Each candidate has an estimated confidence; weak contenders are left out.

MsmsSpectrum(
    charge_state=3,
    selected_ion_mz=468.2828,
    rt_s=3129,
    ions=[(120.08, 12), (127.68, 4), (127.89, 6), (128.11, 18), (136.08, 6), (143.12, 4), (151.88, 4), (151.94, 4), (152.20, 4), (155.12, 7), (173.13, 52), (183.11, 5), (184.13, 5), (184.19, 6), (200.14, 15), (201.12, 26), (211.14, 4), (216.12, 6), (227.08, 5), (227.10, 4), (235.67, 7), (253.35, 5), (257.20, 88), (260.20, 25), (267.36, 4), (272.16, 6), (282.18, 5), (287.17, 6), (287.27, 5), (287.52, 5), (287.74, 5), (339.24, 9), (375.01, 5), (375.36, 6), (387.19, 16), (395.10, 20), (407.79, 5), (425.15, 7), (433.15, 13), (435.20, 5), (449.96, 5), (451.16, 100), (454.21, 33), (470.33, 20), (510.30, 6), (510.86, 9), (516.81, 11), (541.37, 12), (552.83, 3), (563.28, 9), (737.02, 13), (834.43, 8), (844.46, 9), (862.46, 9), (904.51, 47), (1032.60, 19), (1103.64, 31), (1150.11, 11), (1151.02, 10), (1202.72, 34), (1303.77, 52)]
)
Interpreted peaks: imm. F at 120.08; a2 at 173.13; b2-18 at 183.11; int AK at 200.14; b2 at 201.12; int PI at 211.14; y4^2 at 235.67; y2 at 260.20; int TVA at 272.16; b3-18 at 282.18; int AKS at 287.17; int PIK at 339.24; y4 at 470.33; y9^2 at 516.81; y5 at 541.37; b8-18 at 844.46; b8 at 862.46; y8 at 904.51; y9 at 1032.60; y10 at 1103.64; y11 at 1202.72; y12 at 1303.77
Candidate peptides:
1) VTVAKSFEAPIKL (99%)
Modified residues: none | Formula: C66H111N15O18 | Monoisotopic mass: 1401.8232 Da | Precursor mass error: +2.4 ppm | Explained intensity: 46% | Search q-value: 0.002 | Protein match: Signal peptide peptidase (HM13, Q8TCT9) | Residues: 230-242 | Organism: Homo sapiens | Measured neutral mass: 1401.827 Da | Order taken from the database: S6-E8, P10-I11, K12-L13

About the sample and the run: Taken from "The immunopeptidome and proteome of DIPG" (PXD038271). The biological material was derived from Homo sapiens. Note that the peptides were measured with no protease digestion.